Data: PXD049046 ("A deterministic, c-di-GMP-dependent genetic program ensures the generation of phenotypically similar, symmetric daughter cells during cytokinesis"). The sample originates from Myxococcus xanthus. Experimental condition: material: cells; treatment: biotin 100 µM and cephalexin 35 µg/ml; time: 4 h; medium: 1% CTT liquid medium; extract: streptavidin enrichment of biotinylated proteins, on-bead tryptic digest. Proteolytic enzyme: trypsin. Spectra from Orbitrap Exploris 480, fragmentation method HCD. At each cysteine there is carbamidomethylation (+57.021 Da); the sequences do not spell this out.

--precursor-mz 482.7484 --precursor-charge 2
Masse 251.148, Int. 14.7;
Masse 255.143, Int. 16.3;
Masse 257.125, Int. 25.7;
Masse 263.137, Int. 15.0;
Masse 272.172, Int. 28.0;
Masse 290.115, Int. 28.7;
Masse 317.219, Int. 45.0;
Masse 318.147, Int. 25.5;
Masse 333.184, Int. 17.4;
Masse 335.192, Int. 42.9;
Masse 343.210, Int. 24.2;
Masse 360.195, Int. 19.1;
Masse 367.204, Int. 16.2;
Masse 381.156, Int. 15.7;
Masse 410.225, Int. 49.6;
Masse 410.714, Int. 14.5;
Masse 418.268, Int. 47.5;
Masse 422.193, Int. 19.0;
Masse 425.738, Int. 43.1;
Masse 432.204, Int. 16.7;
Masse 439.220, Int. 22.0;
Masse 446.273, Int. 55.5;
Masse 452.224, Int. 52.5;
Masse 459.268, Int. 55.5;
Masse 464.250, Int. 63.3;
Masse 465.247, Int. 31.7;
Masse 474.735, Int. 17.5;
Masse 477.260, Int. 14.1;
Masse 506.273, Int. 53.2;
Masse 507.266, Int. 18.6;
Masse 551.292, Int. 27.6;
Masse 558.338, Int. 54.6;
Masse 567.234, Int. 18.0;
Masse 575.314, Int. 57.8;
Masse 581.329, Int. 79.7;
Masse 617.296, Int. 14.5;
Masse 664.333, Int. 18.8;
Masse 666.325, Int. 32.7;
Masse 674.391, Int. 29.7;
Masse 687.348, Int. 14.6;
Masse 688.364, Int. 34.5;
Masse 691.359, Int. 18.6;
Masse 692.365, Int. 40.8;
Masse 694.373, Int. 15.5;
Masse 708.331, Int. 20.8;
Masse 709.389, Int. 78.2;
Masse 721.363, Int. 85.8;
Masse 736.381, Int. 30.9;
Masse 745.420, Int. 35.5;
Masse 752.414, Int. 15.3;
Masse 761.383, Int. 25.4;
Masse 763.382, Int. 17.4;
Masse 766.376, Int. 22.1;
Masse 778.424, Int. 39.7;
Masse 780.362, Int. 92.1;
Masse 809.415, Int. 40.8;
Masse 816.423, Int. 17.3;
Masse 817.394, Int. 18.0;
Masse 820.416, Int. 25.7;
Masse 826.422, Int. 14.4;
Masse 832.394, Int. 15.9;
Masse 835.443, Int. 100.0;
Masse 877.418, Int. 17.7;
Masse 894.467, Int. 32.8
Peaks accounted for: y6 (780.362), y3 (452.224), y5 (666.325), y4 (551.292)
Suggested sequence: ALNDVYNR
Probability: 85%
Competing matches: anything else, 15%
PTMs: none
Molecular formula: C41H65N13O14
Calculated monoisotopic mass: 963.4774 Da
Error: +5.0 ppm
Intensity explained: 10%
Bonds covered: 4 of 7
Precursor neutral mass: 963.482 Da
Order not fixed by the main ion series: A1-L2, Y6-R8
Probably co-isolated: AGQQYTLGK, charge 2, m/z 483.26; its peaks: b3 (257.125), y3 (317.219), y4 (418.268), y5 (581.329), y6 (709.389), y8 (894.467)